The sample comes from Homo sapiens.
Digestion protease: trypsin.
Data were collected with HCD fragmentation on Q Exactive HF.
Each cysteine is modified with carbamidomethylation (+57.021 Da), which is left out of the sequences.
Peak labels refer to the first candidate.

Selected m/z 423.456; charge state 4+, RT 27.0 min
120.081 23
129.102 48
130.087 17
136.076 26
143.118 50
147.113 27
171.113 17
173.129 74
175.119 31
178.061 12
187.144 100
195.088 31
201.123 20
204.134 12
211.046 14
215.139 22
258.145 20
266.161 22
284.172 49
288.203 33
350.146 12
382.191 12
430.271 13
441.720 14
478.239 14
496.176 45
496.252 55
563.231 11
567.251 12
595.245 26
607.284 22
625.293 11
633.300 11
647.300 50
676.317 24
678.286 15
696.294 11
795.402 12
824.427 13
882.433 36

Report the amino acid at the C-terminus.
Lysine (K).

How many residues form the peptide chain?
16 residues in total.

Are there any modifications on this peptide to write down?
No reportable modification.

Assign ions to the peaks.
m/z 147.113: y1 +K
m/z 284.172: y2 +H
m/z 496.252: y4 +PD
m/z 625.293: y5 +E
m/z 795.402: y7 +GL
m/z 882.433: y8 +S
m/z 441.720: y8(2+)
m/z 195.088: b2 +GH
m/z 496.176: b5 +EDG
m/z 595.245: b6 +V
m/z 696.294: b7 +T
m/z 129.102: y1-H2O
m/z 130.087: y1-NH3
m/z 266.161: y2-H2O
m/z 478.239: y4-H2O
m/z 607.284: y5-H2O
m/z 678.286: b7-H2O
m/z 567.251: a6
m/z 258.145: int. GVT
m/z 350.146: int. PDH

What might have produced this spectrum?
GHEDGVTISGLEPDHK
Confidence in the match: confident, 99%